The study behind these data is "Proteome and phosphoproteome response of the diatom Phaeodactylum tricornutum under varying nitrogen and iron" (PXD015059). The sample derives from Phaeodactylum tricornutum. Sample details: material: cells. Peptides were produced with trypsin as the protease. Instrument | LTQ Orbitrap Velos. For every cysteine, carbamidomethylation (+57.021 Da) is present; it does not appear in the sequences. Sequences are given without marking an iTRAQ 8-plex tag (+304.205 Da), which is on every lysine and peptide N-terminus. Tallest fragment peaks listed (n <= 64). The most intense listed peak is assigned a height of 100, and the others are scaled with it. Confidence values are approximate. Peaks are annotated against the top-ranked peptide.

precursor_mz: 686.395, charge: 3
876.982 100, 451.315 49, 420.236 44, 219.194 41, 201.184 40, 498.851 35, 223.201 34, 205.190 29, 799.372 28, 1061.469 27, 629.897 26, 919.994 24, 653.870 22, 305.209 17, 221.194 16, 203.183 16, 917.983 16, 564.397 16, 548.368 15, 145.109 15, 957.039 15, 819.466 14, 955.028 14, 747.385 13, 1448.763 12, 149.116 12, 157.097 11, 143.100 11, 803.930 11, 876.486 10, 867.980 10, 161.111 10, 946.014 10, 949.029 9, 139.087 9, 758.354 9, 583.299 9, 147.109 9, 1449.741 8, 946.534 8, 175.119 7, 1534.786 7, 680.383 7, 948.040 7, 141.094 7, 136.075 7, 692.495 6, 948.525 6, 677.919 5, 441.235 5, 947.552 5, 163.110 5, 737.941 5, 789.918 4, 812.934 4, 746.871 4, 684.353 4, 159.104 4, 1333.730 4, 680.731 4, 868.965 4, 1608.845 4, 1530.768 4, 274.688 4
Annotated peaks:
y1 451.315
y2 564.397
y3(2+) 498.851
y5(2+) 629.897
y7(2+) 737.941
y8(2+) 819.466
b1 420.236
b2 583.299
b3 684.353
b4 799.372
b6 1061.469
b7(2+) 747.385
b8(2+) 803.930
prec-H2O(3+) 680.383
Imm-Y 136.075
cleaved tag 305.209
Top hit: DYTDFDKIK
Confidence: 99%
Molecular formula: C73[13C]21H149N20[15N]3O27 | Bonds covered: 7 of 8 | From protein: Gfo/Idh/MocA-like oxidoreductase N-terminal domain-containing protein (PHATRDRAFT_49287, B7GA38) | Organism: Phaeodactylum tricornutum | Precursor neutral mass: 2056.163 Da | Residues whose order the peaks leave open: F5-D6